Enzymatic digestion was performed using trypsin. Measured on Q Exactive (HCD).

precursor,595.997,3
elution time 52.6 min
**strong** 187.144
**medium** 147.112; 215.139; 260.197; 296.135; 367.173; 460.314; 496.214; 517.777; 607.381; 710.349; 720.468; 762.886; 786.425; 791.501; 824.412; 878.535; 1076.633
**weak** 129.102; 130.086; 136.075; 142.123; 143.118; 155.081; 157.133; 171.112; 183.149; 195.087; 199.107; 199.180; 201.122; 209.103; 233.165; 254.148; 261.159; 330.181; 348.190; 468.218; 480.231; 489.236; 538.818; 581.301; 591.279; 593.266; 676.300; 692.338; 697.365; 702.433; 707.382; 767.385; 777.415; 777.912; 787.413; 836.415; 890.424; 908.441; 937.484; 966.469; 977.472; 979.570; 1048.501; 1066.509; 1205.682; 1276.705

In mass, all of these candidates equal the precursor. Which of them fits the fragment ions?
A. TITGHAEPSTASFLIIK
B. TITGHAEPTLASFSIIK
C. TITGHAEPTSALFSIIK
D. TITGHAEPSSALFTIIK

The answer is C.

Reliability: 99%
Peak identities: y1-H2O = 129.102; y1-NH3 = 130.086; y1 = 147.112; internal-PT-CO = 171.112; y3++ = 187.144; internal-GH = 195.087; internal-PT = 199.107; internal-SI = 201.122; internal-HA = 209.103; b2 = 215.139; internal-LF-CO = 233.165; y2 = 260.197; internal-LF = 261.159; internal-TGH = 296.135; internal-LFS-H2O = 330.181; internal-LFS = 348.190; internal-TGHA = 367.173; y4 = 460.314; b10-H2O++ = 489.236; y10++ = 538.818; b6 = 581.301; y5 = 607.381; b7-H2O = 692.338; y13++ = 707.382; b7 = 710.349; y6 = 720.468; y15-H2O++ = 777.415; y15-NH3++ = 777.912; y15++ = 786.425; y7 = 791.501; y8 = 878.535; b9-H2O = 890.424; b9 = 908.441; b10-H2O = 977.472; y9 = 979.570; b11-H2O = 1048.501; b11 = 1066.509; y10 = 1076.633; y11 = 1205.682; y12 = 1276.705